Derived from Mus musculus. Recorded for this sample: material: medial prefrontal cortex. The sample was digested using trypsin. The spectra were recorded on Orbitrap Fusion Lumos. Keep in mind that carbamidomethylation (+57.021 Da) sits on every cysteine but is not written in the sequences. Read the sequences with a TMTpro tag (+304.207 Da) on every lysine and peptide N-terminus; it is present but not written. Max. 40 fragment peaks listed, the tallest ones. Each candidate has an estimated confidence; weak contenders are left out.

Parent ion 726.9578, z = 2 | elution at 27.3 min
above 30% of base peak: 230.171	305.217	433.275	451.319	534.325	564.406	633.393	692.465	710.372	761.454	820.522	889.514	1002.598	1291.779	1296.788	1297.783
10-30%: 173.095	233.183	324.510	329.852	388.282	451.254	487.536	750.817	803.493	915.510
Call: QTVQQLK
Probability correct: 99%
PTMs: only the fixed ones
Elemental formula: C52[13C]14H115N13[15N]4O18
Calculated mass: 1451.8957 Da
Cleavages seen: 6 of 6
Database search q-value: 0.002
Protein's organism: Mus musculus
Measured neutral mass: 1451.901 Da
Peak identities: y1 = 451.32 | b1 = 433.28 | intact tag = 305.22 | b5 = 889.51 | b4 = 761.45 | b2 = 534.33 | b3 = 633.39 | b6 = 1002.60 | y4 = 820.52 | y2 = 564.41 | y3 = 692.47 | y4-NH3 = 803.49